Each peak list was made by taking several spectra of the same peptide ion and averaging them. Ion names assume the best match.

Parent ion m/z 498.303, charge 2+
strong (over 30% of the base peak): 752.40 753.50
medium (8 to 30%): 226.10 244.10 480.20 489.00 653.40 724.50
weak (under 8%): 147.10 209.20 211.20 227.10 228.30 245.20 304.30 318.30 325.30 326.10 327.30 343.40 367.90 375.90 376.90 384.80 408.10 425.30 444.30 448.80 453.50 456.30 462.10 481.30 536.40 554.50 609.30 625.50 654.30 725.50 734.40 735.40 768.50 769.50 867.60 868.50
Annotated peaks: 244.10 y2 +PK, 343.40 y3 +V, 768.50 y7, 228.30 b2 +AR, 554.50 b5 +PQT, 653.40 b6 +V, 752.40 b7 +V, 226.10 y2-H2O, 211.20 b2-NH3, 724.50 a7, 489.00 precursor-H2O²⁺, 654.30 b6 isotope, 753.50 b7 isotope, 769.50 y7 isotope
Top candidate: ARPQTVVPK
Estimated probability: 99%
PTMs: none
Matched intensity: 78%
Bonds covered: 4 of 8

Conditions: Source organism: Schizosaccharomyces pombe. Peptides were fragmented with CID. The fragment scans are low resolution (about ±0.5 m/z).